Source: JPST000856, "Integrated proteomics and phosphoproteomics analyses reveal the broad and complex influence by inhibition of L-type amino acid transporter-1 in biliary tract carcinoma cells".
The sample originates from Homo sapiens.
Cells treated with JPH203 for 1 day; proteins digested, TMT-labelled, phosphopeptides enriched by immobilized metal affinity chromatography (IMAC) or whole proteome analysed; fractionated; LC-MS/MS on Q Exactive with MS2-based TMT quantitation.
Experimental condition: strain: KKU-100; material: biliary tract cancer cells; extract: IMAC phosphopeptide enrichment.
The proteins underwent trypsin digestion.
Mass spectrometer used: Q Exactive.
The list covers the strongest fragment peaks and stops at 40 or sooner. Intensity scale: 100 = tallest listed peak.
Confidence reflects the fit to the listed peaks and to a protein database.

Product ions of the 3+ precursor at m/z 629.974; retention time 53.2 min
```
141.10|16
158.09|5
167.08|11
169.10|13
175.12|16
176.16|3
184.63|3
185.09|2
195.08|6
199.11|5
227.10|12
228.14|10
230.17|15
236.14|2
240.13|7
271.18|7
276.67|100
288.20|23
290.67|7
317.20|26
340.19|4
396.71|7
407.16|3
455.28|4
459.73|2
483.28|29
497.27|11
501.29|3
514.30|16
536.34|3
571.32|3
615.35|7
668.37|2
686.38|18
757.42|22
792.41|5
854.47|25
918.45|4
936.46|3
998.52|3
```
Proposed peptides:
1. (tmt)-SPS(ph)PPDGSPAATPEIR | firm
Calculated monoisotopic mass: 1886.8978 Da
From protein: Myc box-dependent-interacting protein 1 (BIN1, O00499)
Protein positions: 296-311
Protein's organism: Homo sapiens
Order taken from the database: P2-D6, G7-S8, P13-E14
Annotation:
```
141.10|16 <internal-PA-CO>
158.09|5 <y1-NH3>
167.08|11 <internal-SP-H2O>
169.10|13 <internal-PA>
175.12|16 <y1>
176.16|3 <?>
184.63|3 <?>
185.09|2 <internal-SP>
195.08|6 <?>
199.11|5 <internal-TP>
227.10|12 <internal-PE>
228.14|10 <?>
230.17|15 <cleaved tag>
236.14|2 <?>
240.13|7 <internal-PAA>
271.18|7 <y2-NH3>
276.67|100 <?>
288.20|23 <y2>
290.67|7 <?>
317.20|26 <b1>
340.19|4 <internal-PEI>
396.71|7 <?>
407.16|3 <?>
455.28|4 <?>
459.73|2 <?>
483.28|29 <b3-H3PO4>
497.27|11 <y4-NH3>
501.29|3 <?>
514.30|16 <y4>
536.34|3 <?>
571.32|3 <?>
615.35|7 <y5>
668.37|2 <y6-H2O>
686.38|18 <y6>
757.42|22 <y7>
792.41|5 <b6-H3PO4>
854.47|25 <y8>
918.45|4 <?>
936.46|3 <b8-H3PO4>
998.52|3 <y10>
```